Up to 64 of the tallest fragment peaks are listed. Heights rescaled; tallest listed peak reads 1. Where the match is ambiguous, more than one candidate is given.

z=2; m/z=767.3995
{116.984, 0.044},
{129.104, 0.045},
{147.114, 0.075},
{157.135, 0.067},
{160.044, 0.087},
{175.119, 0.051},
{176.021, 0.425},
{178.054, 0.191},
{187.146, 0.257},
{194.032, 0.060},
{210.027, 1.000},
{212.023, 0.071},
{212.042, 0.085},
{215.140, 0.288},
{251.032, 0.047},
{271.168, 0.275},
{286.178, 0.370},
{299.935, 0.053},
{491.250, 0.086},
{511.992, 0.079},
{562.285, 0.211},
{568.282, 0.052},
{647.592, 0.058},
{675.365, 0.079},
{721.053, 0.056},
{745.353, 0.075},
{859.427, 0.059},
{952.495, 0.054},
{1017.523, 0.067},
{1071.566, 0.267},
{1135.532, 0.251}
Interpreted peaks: 147.114 [y1 +K] | 491.250 [y5] | 562.285 [y6 +A] | 675.365 [y7 +I] | 1135.532 [y11] | 568.282 [y11^2+] | 215.140 [b2 +TI] | 286.178 [b3 +A] | 859.427 [b8] | 129.104 [y1-18] | 187.146 [a2]
Proposed peptides:
#1 TIAIGM[+15.9949]QQIATGDAK: confident, 99%
Modified residues: oxidation on M6 | Elemental formula: C64H112N18O23S | Theoretical neutral mass: 1532.7868 Da | Mass error: -1.6 ppm | Share of listed intensity explained: 36% | Stretches of unproven order: T1-I2, G5-Q8, T11-A14

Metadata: Digestion protease: trypsin. Acquired on Q Exactive.